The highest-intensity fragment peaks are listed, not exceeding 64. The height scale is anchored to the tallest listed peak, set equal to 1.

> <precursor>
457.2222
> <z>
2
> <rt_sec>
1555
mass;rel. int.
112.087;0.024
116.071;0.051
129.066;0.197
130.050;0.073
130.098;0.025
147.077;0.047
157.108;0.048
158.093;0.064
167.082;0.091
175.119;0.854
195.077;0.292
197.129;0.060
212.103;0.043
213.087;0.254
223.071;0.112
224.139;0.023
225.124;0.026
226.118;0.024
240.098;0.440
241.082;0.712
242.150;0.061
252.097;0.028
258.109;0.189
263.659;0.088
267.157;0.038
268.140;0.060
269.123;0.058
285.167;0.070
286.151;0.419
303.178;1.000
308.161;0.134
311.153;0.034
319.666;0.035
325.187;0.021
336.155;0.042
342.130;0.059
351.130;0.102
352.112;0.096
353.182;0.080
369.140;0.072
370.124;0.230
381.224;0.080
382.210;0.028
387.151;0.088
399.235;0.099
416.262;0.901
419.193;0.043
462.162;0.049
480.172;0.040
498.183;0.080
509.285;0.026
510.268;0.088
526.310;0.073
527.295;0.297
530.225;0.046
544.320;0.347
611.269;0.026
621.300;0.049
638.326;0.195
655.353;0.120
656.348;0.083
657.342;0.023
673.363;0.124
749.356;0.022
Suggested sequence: [Gln->pyro-Glu]-QEEQLQR [firm, 99%]
Modifications: cyclisation to pyroglutamate on the N-terminus
Matched intensity: 74%
Precursor neutral mass: 912.430 Da
Ion assignments:
ion	m/z
immonium R-NH3	112.087
y1-H2O	157.108
y1-NH3	158.093
y1	175.119
a2	213.087
b2-H2O	223.071
EQ-H2O internal	240.098
b2	241.082
QL internal	242.150
EQ internal	258.109
y2-H2O	285.167
y2-NH3	286.151
y2	303.178
a3	342.130
b3-H2O	352.112
EEQ-H2O internal	369.140
b3	370.124
EEQ internal	387.151
y3-NH3	399.235
y3	416.262
b4-H2O	480.172
b4	498.183
y4-H2O	526.310
y4-NH3	527.295
y4	544.320
b5	611.269
y5-H2O	655.353
y5	673.363

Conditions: In terms of species, the sample is from Homo sapiens. Proteolytic enzyme: trypsin. Fragmentation | HCD.